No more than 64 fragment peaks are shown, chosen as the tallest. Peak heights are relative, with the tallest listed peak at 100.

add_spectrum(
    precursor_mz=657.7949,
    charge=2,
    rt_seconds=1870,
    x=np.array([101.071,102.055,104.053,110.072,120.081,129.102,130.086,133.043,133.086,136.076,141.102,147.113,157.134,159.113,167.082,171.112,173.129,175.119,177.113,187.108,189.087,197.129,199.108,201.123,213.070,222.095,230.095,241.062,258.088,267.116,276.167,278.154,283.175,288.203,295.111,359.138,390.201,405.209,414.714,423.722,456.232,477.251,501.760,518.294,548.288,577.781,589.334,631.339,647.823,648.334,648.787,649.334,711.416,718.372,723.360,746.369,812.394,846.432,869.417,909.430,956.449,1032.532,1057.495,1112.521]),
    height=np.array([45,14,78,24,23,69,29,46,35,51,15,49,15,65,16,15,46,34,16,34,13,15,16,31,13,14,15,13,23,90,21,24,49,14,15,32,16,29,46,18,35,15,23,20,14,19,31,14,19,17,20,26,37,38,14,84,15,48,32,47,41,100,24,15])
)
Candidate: C(+57.02)PTSGYTAAQMK
Conf.: confident
Modified residues: carbamidomethylation on C1
Formula: C54H87N15O19S2
Mass error: +0.6 ppm
Intensity explained: 34%
Bonds covered: 10 of 11
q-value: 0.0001
Protein match: High cysteine membrane protein Group 1 (GL50803_0016318, A8BEV3)
Protein's organism: Giardia intestinalis
Precursor neutral mass: 1313.575 Da
Order not fixed by the main ion series: A9-Q10
Marked peaks:
101.07 → immonium Q
104.05 → immonium M
129.10 → y1-H2O
130.09 → y1-NH3
133.04 → a1
136.08 → immonium Y
147.11 → y1
230.10 → a2
258.09 → b2
278.15 → y2
359.14 → b3
477.25 → y4
548.29 → y5
577.78 → y11^2
648.79 → p-H2O^2
649.33 → y6
812.39 → y7
869.42 → y8
956.45 → y9
1057.50 → y10

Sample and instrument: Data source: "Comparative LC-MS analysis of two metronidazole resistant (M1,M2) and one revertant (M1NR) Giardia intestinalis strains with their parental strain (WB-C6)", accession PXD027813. Material from Giardia lamblia ATCC 50803 was analysed. Conditions of this sample: material: trophozoite cells; medium: TYI-S-33; strain: WB-C6; genotype: parental, metronidazole sensitive. The proteins had been digested by trypsin. Instrument: Q Exactive Plus (fragmentation by HCD).